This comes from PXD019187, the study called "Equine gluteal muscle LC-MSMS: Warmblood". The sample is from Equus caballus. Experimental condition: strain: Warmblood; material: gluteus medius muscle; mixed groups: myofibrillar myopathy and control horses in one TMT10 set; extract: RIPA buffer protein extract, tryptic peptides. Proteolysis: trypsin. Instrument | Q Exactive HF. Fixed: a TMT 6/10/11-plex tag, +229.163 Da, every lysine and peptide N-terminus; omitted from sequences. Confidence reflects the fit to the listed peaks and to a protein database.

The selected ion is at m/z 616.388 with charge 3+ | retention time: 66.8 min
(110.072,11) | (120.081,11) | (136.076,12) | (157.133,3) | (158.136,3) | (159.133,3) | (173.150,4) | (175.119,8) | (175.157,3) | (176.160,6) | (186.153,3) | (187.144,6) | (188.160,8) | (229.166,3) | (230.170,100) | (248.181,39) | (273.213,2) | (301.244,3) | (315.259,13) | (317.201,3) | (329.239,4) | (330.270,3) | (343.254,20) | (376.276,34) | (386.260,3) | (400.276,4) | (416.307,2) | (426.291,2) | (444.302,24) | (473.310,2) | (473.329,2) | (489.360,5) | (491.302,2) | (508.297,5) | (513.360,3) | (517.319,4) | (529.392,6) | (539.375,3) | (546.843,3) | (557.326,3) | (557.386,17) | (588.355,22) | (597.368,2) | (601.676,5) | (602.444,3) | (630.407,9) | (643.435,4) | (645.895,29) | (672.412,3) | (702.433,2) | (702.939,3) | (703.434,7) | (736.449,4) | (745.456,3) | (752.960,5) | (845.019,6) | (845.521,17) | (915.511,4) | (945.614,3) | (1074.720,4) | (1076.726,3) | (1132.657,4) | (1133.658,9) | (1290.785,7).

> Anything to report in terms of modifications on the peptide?
None.

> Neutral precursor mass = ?
It is 1846.142 Da, since (m/z − 1.00728) × 3 gives that value.

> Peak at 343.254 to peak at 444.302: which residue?
Taking the difference yields 101.048, in agreement with threonine (T), residue mass 101.048.

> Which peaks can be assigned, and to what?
[(230.170, "cleaved tag"), (376.276, "y(1)"), (645.895, "y(7)++"), (444.302, "b(2)"), (588.355, "y(3)"), (343.254, "b(1)"), (557.386, "b(3)"), (315.259, "a(1)"), (120.081, "F immonium"), (630.407, "b(7)++"), (703.434, "int PTFK"), (1290.785, "y(7)"), (529.392, "a(3)"), (752.960, "y(9)++"), (736.449, "b(9)++"), (915.511, "int PTFKPD"), (546.843, "y(5)++"), (539.375, "b(3)-H2O"), (702.939, "y(8)++ iso1"), (945.614, "y(4)"), (426.291, "b(2)-H2O"), (702.433, "y(8)++"), (473.310, "y(4)++"), (491.302, "y(2)"), (416.307, "a(2)"), (597.368, "y(6)++")]

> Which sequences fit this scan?
ITIPTFKPDK [0.99]

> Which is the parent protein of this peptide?
Titin (TTN, A0A5F5PKC5), residues 1918 to 1927.

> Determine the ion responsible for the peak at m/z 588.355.
The peak at m/z 588.355 is assigned to y(3), which represents the last 3 residues (PDK), charge 1+.

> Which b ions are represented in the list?
b1, b2, b3, b7 and b9.